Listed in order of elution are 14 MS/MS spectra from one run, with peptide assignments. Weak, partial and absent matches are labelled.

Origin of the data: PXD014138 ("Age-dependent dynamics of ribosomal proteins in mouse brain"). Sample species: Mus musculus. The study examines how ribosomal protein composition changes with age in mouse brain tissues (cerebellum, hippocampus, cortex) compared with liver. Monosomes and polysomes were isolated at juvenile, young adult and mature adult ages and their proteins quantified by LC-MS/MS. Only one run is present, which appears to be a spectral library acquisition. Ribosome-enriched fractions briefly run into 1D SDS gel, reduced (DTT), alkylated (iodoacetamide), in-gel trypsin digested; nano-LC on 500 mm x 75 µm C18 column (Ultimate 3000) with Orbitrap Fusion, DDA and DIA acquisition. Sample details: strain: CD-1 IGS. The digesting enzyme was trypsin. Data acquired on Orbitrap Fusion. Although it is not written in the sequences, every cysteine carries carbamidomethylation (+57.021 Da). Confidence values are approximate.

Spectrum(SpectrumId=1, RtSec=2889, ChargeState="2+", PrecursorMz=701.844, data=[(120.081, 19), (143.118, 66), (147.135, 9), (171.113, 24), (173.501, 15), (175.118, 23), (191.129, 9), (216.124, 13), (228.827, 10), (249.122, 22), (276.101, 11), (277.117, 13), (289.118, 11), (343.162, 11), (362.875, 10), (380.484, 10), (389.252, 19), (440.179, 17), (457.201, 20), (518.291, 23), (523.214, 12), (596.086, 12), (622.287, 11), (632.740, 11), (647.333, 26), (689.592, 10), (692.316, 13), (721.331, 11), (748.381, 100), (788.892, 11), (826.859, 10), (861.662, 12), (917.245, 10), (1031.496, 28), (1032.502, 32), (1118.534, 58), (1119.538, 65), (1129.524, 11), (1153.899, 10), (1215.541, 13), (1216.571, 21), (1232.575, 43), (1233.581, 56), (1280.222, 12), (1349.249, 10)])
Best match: GLNSD(-h2o)SVTEETLR
Chance of being right: 0.80
Runners-up: GLNSDS(-h2o)VTEETLR (confidence 0.05)
Localization is not certain.
Matched peaks (best match):
mz,ion
143.118,a2
171.113,b2
175.118,y1
389.252,y3
518.291,y4
647.333,y5
748.381,y6
1031.496,y9
1032.502,y9 isotope
1118.534,y10
1119.538,y10 isotope
1215.541,y11-NH3
1232.575,y11
1233.581,y11 isotope

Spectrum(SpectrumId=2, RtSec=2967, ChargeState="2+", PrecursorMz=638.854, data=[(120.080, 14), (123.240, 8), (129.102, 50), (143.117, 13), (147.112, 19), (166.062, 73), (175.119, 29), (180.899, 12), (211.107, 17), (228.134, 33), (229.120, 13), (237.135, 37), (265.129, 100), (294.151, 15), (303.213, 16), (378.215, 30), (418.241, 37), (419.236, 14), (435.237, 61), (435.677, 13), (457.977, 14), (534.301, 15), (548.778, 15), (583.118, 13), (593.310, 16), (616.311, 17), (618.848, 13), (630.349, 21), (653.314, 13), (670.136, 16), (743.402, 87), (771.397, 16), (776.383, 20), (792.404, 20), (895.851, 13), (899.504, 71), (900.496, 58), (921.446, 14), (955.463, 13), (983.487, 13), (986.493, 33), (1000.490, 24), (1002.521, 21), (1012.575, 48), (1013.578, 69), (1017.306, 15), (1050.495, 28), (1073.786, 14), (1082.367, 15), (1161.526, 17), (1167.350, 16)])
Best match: (fo)-HVLGVPLDDRK
Chance of being right: 0.90
Runners-up: none in contention
Matched peaks:
mz,ion
129.102,y1-H2O
147.112,y1
166.062,b1
229.120,LD internal
237.135,a2
265.129,b2
303.213,y2
378.215,b3
418.241,y3
435.237,b4
534.301,b5
630.349,precursor-NH3 2+
743.402,y6
899.504,y8
1012.575,y9

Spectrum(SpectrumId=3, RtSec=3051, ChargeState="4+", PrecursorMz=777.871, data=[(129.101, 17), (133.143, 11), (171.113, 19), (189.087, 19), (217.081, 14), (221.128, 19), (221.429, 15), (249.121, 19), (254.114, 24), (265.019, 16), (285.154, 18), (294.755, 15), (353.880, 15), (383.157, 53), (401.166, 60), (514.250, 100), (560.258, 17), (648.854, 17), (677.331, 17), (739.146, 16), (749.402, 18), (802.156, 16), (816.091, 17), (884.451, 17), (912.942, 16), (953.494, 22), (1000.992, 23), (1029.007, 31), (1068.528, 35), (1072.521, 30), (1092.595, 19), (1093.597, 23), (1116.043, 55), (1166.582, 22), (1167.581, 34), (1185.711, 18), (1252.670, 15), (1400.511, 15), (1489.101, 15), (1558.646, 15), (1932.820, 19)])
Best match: SENGLEFTSSGSANTETTKVN(deam)GSLETKYR
Chance of being right: 0.90
Runners-up: none in contention
Matched peaks:
mz,ion
189.087,a2
217.081,b2
285.154,NGL internal
749.402,y13 2+
912.942,y16-NH3 2+
953.494,y8
1029.007,y19 2+
1068.528,y9
1072.521,y20 2+
1116.043,y21 2+
1166.582,y22 2+
1167.581,y10

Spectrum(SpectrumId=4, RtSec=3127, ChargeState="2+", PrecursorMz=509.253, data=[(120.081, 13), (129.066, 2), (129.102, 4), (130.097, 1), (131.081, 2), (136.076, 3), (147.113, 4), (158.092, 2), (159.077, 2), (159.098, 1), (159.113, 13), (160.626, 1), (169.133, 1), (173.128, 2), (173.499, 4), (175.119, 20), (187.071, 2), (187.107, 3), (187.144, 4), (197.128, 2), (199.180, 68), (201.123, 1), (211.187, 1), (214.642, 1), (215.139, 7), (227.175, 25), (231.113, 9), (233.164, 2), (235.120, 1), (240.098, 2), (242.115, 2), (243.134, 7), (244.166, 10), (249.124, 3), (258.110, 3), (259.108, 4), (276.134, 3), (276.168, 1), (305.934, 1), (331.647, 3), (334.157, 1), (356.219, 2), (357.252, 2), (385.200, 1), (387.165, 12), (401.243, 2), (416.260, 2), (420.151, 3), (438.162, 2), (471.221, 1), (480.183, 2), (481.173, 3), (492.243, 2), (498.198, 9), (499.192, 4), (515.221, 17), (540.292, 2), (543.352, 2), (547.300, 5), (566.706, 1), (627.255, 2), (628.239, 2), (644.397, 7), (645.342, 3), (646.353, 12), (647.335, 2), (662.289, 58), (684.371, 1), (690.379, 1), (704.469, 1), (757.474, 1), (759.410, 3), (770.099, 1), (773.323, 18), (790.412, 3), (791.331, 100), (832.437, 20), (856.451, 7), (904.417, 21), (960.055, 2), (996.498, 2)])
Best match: LLEFQN(-nh3)DR
Chance of being right: 0.65
Runners-up: LLEFQ(-nh3)NDR (confidence 0.05); another sequence or form (confidence 0.30)
Localization is not certain.
Matched peaks (best match):
mz,ion
120.081,imm(F)
158.092,y1-NH3
175.119,y1
199.180,a2
215.139,LE-CO internal
227.175,b2
243.134,LE internal
276.134,FQ internal
331.647,y5 2+
356.219,b3
387.165,y3
498.198,y4-NH3
515.221,y4
662.289,y5
773.323,y6-H2O
791.331,y6
904.417,y7

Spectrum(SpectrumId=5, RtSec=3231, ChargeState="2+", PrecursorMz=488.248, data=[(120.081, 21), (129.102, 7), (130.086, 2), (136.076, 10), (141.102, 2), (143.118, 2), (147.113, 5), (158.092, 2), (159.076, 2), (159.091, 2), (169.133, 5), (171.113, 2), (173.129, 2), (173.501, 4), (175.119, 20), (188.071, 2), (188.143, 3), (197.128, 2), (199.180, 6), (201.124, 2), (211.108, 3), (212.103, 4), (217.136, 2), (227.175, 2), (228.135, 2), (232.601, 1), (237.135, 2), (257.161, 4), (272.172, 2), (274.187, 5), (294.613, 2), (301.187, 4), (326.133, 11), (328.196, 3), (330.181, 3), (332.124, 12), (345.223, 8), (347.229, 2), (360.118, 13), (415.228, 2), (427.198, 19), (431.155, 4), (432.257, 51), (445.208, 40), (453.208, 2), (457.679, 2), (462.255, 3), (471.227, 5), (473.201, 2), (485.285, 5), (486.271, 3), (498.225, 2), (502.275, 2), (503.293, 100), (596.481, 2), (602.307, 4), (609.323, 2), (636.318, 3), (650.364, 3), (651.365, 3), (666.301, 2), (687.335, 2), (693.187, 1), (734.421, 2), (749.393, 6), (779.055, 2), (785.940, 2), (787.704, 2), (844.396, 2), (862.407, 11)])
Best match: LN(-nh3)DFASAVR
Chance of being right: 0.65
Runners-up: another sequence or form (confidence 0.35)
Matched peaks:
mz,ion
120.081,imm(F)
143.118,AV-CO internal
158.092,y1-NH3
159.076,AS internal
171.113,AV internal
175.119,y1
211.108,b2
257.161,y2-NH3
274.187,y2
326.133,b3
328.196,y3-NH3
345.223,y3
360.118,N(-nh3)DF internal
415.228,y4-NH3
431.155,N(-nh3)DFA internal
432.257,y4
445.208,a4
473.201,b4
485.285,y5-H2O
486.271,y5-NH3
503.293,y5
650.364,y6
844.396,y8-H2O
862.407,y8

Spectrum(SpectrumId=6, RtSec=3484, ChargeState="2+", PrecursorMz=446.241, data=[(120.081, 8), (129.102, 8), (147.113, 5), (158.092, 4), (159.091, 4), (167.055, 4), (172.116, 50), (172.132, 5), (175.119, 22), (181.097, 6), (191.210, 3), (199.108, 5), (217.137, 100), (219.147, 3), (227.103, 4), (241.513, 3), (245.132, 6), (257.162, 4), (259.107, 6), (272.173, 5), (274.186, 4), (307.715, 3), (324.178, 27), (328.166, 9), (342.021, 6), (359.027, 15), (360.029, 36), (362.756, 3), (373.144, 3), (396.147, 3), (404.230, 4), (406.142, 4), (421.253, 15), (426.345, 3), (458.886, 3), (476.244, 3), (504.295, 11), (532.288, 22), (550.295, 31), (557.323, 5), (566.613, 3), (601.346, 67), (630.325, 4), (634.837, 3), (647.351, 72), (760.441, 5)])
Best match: MLPT(fo)FVR
Chance of being right: 0.90
Runners-up: none in contention
Matched peaks:
mz,ion
120.081,imm(F)
158.092,y1-NH3
175.119,y1
199.108,PT(fo)-CO internal
217.137,a2
227.103,PT(fo) internal
245.132,b2
257.162,y2-NH3
274.186,y2
324.178,y5 2+
404.230,y3-NH3
421.253,y3
532.288,y4-H2O
550.295,y4
630.325,y5-NH3
647.351,y5
760.441,y6

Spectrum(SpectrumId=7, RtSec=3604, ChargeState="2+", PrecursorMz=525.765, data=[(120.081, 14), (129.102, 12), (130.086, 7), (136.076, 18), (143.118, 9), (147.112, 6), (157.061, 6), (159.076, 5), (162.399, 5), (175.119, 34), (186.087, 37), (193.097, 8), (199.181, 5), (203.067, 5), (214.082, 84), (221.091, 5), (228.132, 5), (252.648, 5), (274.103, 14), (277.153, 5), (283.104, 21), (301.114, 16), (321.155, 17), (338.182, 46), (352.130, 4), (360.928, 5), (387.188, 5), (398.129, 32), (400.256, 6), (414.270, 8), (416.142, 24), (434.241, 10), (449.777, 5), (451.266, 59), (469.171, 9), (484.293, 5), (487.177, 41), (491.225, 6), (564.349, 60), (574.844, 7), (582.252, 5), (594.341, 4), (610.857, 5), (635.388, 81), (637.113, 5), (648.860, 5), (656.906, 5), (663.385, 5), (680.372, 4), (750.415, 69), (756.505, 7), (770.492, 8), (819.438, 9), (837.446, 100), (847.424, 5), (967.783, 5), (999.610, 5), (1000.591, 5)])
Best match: (fo)-GGASDALLYR
Chance of being right: 0.90
Runners-up: none in contention
Matched peaks:
mz,ion
136.076,imm(Y)
159.076,AS internal
175.119,y1
186.087,a3
203.067,SD internal
214.082,b3
274.103,ASD internal
277.153,LY internal
283.104,b4-H2O
301.114,b4
321.155,y2-NH3
338.182,y2
387.188,SDAL internal
398.129,b5-H2O
416.142,b5
434.241,y3-NH3
451.266,y3
469.171,b6-H2O
487.177,b6
564.349,y4
582.252,b7-H2O
635.388,y5
750.415,y6
819.438,y7-H2O
837.446,y7

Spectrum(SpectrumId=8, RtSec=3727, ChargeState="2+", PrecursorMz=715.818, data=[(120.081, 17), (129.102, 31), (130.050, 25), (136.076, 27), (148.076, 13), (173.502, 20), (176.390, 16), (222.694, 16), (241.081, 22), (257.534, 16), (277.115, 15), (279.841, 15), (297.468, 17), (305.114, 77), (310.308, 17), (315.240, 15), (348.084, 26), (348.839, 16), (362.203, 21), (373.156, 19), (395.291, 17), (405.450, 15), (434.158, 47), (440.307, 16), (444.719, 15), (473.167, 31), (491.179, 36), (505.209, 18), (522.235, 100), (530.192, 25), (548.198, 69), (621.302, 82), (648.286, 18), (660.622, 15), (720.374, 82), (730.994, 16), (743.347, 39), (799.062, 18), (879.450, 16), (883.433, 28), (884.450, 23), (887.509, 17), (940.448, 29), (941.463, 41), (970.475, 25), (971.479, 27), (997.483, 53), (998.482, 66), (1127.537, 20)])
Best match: (fo)-FEEGGYVVCNTK
Chance of being right: 0.90
Runners-up: none in contention
Matched peaks:
mz,ion
120.081,imm(F)
129.102,y1-H2O
136.076,imm(Y)
148.076,a1
277.115,a2
305.114,b2
362.203,y3
434.158,b3
473.167,b4-H2O
491.179,b4
505.209,y4-NH3
522.235,y4
530.192,b5-H2O
548.198,b5
621.302,y5
720.374,y6
883.433,y7
940.448,y8
997.483,y9
998.482,y9 isotope

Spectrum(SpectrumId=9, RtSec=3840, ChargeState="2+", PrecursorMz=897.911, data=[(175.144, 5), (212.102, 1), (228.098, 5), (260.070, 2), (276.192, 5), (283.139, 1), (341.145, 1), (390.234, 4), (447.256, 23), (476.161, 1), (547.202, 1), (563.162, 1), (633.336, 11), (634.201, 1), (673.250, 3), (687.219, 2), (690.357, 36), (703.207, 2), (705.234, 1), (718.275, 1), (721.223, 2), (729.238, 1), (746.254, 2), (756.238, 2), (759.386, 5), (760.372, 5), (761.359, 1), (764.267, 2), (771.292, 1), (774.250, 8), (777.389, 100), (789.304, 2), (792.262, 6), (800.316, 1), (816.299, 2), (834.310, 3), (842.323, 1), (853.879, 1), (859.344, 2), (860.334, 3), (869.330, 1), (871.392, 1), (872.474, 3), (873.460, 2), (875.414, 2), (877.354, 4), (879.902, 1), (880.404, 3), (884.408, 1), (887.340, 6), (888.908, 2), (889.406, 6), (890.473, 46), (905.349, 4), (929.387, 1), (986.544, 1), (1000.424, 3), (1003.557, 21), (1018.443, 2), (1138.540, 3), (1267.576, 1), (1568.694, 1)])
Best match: no peptide assigned

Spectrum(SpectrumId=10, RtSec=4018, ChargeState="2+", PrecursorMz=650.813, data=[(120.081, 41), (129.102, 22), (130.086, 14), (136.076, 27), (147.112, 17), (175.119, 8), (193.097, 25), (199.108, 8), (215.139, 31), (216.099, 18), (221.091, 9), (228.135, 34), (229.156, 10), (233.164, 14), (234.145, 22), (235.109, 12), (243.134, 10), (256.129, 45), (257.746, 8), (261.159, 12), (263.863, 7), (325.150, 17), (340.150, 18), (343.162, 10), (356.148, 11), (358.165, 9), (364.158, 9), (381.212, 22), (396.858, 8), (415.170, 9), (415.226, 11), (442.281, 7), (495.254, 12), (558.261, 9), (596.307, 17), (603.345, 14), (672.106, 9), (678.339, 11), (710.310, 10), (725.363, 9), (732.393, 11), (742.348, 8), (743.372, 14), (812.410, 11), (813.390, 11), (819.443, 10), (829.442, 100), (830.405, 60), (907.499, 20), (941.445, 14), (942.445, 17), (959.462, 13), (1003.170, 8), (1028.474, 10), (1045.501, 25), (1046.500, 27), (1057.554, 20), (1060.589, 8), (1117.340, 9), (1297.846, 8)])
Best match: (fo)-NISQSFTNFSK
Chance of being right: 0.90
Runners-up: none in contention
Matched peaks:
mz,ion
120.081,imm(F)
129.102,y1-H2O
130.086,y1-NH3
147.112,y1
228.135,a2
234.145,y2
256.129,b2
325.150,b3-H2O
343.162,b3
381.212,y3
495.254,y4
558.261,b5
596.307,y5
725.363,y6-H2O
743.372,y6
813.390,y7-NH3
830.405,y7
941.445,y8-NH3
1028.474,y9-NH3
1045.501,y9
1046.500,y9 isotope

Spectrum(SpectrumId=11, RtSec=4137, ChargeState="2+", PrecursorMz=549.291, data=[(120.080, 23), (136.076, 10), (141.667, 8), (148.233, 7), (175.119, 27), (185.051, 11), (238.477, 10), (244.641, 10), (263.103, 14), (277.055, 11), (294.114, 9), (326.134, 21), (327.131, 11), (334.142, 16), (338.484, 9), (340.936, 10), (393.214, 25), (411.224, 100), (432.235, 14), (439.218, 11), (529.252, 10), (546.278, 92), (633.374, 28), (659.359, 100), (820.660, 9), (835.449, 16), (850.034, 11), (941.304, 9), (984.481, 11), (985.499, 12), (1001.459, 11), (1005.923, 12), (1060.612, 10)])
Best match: LD(-h2o)DLINWAR
Chance of being right: 0.45
Runners-up: LDD(-h2o)LINWAR (confidence 0.45)
Localization is not certain.
Matched peaks (best match):
mz,ion
175.119,y1
326.134,b3
411.224,a4
432.235,y3
439.218,b4
529.252,y4-NH3
546.278,y4
659.359,y5
984.481,y8

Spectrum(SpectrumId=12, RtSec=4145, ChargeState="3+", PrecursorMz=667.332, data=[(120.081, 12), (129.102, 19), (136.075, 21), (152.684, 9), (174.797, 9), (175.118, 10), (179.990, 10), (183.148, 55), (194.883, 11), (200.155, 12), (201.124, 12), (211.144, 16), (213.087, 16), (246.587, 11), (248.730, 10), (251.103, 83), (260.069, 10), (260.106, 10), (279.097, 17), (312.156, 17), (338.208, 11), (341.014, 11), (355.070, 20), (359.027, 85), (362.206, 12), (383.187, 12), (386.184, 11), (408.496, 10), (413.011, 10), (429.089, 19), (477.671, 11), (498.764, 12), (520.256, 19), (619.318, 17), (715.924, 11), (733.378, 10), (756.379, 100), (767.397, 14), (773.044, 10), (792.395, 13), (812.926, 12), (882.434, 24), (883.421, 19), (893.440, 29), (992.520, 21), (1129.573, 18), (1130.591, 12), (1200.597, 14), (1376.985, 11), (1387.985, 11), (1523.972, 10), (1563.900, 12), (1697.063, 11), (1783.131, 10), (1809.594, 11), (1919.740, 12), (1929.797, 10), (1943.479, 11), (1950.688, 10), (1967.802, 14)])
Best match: DYPLPDVAHVTMLS(fo)ASQK
Chance of being right: 0.80
Runners-up: another sequence or form (confidence 0.20)
Matched peaks:
mz,ion
129.102,y1-H2O
136.075,imm(Y)
251.103,a2
279.097,b2
312.156,PDV internal
362.206,y3
520.256,PDVAH internal
619.318,PDVAHV internal
756.379,y14 2+
792.395,y7
812.926,y15 2+
893.440,y8
992.520,y9
1129.573,y10
1200.597,y11

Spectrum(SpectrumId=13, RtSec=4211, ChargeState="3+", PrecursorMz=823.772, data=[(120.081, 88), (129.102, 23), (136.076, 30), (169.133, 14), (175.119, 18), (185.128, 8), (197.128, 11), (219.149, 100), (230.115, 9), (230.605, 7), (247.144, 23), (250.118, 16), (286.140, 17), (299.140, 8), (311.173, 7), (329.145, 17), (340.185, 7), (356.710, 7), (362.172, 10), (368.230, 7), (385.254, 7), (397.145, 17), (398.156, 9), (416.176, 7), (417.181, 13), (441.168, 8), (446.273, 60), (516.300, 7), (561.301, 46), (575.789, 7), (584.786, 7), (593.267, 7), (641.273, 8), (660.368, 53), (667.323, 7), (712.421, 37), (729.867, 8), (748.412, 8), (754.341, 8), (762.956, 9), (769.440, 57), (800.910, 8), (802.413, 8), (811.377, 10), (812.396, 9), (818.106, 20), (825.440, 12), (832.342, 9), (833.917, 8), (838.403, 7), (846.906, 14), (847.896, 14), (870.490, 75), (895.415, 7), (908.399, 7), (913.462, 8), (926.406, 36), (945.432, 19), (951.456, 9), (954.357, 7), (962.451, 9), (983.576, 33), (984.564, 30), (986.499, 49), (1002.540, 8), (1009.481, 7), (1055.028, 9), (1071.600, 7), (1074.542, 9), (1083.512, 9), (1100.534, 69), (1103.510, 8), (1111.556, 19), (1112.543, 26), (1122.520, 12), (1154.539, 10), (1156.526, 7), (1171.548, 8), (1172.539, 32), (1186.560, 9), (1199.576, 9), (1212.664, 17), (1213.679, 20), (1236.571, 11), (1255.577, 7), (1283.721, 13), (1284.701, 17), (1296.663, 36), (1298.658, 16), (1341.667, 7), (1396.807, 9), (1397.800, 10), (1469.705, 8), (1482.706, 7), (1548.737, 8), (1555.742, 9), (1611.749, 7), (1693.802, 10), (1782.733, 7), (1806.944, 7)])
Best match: (fo)-KGDSSAEELKLATQLTGPVMPIR
Chance of being right: 0.30
Runners-up: K(fo)GDSSAEELKLATQLTGPVMPIR (confidence 0.15); KGDS(fo)SAEELKLATQLTGPVMPIR (confidence 0.10); another sequence or form (confidence 0.45)
Localization is not certain.
Matched peaks (best match):
mz,ion
129.102,a1
175.119,y1
329.145,b3
356.710,y6 2+
368.230,y3-NH3
385.254,y3
416.176,b4
516.300,y4
584.786,b11-H2O 2+
712.421,y6
762.956,y14 2+
769.440,y7
818.106,precursor-NH3 3+
832.342,b8
870.490,y8
945.432,b9
983.576,y9
1212.664,y11
1283.721,y12
1341.667,b13-NH3
1396.807,y13
1397.800,y13 isotope
1469.705,b14-NH3

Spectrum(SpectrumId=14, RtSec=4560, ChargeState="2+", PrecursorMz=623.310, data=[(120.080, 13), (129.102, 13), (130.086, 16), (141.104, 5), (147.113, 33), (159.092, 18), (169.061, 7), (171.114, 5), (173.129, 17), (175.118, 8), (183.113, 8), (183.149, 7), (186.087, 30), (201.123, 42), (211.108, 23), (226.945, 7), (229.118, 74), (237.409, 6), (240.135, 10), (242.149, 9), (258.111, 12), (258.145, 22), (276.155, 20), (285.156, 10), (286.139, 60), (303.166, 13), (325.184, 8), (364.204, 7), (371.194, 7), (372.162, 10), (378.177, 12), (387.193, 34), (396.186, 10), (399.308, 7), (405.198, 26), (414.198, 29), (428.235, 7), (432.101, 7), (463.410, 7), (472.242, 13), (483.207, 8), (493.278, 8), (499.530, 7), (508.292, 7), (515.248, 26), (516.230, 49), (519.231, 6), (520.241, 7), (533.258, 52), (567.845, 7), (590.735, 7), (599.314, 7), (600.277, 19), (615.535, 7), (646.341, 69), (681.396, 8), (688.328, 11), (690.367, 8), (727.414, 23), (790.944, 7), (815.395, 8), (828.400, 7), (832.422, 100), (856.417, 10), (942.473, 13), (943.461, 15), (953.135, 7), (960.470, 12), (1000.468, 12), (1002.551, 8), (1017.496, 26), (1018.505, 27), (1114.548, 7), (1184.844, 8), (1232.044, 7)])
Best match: (fo)-SLGQWLQEEK
Chance of being right: 0.85
Runners-up: another sequence or form (confidence 0.15)
Matched peaks:
mz,ion
129.102,y1-H2O
130.086,y1-NH3
147.113,y1
159.092,imm(W)
171.114,LG internal
186.087,GQ internal
201.123,a2
211.108,b2-H2O
229.118,b2
242.149,LQ internal
258.145,a3
276.155,y2
286.139,b3
371.194,LQE internal
387.193,y3-H2O
396.186,b4-H2O
405.198,y3
414.198,b4
515.248,y4-H2O
516.230,y4-NH3
533.258,y4
600.277,b5
646.341,y5
815.395,y6-NH3
832.422,y6
942.473,y7-H2O
943.461,y7-NH3
960.470,y7
1000.468,y8-NH3
1017.496,y8
1018.505,y8 isotope